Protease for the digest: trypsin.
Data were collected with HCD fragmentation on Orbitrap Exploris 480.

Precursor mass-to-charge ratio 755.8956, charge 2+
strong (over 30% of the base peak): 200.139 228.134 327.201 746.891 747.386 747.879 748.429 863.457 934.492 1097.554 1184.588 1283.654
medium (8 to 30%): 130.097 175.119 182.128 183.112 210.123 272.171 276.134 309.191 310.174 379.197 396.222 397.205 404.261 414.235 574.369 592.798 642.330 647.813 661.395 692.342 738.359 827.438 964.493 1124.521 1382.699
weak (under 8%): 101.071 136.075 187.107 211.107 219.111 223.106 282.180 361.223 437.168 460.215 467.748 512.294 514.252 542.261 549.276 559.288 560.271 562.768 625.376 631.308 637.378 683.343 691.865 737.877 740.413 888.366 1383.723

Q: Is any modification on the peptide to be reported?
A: No modification to report.

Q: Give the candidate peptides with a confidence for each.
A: QVVSYADSSGITKR
Probability: 99%

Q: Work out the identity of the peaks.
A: 101.07 a1 | 136.08 imm. Y | 175.12 y1 | 187.11 internal VS | 200.14 a2 | 210.12 b2-H2O | 211.11 b2-NH3 | 228.13 b2 | 309.19 b3-H2O | 310.17 b3-NH3 | 327.20 b3 | 396.22 b4-H2O | 397.21 b4-NH3 | 404.26 y3 | 414.24 b4 | 437.17 internal SYAD | 467.75 y9^2+ | 549.28 y10^2+ | 559.29 b5-H2O | 560.27 b5-NH3 | 574.37 y5 | 592.80 y11^2+ | 631.31 b6-NH3 | 642.33 y12^2+ | 661.40 y6 | 691.87 y13^2+ | 746.89 p-H2O^2+ | 747.39 p-NH3^2+ | 748.43 y7 | 863.46 y8 | 934.49 y9 | 1097.55 y10 | 1184.59 y11 | 1283.65 y12
Likely also present: FAGIC(cam)HSDIHTVR, charge 2, m/z 756.87; its peaks: 219.11 b2 | 276.13 b3 | 512.29 y4 | 625.38 y5 | 827.44 y7 | 888.37 b8 | 964.49 y8 | 1124.52 y9